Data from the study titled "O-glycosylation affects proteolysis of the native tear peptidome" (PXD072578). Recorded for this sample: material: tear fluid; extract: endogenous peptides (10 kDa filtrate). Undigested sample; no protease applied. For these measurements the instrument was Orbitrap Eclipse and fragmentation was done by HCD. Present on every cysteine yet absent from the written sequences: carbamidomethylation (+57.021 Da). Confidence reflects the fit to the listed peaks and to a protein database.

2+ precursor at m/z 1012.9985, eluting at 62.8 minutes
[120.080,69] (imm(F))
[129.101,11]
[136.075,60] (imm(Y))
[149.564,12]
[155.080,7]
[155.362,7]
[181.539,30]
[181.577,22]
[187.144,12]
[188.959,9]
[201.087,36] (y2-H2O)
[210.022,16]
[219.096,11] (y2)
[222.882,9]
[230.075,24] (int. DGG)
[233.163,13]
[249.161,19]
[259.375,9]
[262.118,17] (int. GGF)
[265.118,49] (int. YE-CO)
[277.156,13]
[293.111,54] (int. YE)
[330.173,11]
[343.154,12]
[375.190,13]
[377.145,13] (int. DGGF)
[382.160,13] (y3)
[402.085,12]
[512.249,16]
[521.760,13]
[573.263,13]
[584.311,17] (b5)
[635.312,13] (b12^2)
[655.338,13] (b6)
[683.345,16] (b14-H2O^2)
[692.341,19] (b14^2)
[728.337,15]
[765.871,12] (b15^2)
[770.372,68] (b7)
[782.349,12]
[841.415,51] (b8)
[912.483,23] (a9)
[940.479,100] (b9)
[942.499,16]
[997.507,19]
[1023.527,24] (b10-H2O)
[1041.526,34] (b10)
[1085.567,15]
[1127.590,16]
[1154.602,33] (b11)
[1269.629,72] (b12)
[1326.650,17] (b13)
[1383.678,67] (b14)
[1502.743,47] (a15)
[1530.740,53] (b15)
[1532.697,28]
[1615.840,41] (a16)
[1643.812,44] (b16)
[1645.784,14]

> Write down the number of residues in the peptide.
A total of 19 residues.

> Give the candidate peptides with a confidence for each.
IAENRADAVTLDGGFIYEA
Confidence: 0.99

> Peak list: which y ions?
y2 and y3.